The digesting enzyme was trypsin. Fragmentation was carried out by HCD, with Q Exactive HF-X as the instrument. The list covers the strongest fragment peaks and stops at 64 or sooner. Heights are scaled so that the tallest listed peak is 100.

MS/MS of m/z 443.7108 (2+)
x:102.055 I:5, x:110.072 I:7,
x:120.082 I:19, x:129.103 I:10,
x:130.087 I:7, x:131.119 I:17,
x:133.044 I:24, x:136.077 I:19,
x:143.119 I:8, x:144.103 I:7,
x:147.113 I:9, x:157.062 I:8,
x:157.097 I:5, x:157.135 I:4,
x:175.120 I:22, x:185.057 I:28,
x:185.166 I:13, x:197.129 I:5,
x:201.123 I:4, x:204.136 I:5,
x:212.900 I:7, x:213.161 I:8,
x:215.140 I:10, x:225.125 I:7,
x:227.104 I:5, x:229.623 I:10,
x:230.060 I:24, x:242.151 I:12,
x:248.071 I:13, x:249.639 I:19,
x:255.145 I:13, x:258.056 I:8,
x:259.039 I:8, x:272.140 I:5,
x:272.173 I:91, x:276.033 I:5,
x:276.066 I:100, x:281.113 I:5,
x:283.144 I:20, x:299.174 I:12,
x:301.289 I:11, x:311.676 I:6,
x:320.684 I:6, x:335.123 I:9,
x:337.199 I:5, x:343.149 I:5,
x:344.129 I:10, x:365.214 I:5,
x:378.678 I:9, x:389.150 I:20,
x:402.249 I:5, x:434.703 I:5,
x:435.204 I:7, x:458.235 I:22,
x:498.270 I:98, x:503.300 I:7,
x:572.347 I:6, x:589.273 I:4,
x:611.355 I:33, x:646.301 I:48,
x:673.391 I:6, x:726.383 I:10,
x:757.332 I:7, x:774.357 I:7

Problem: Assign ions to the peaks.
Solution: y1 175.120 | y2 272.173 | y4 498.270 | y4 2+ 249.639 | y5 611.355 | y6 726.383 | b2 276.066 | b3 389.150 | y2-NH3 255.145 | b2-H2O 258.056 | a1 133.044 | a2 248.071 | precursor-H2O 2+ 434.703 | internal-PE 227.104 | immonium E 102.055

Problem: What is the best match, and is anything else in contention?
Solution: C(+57.02)DLPEPR [highly likely, 95%]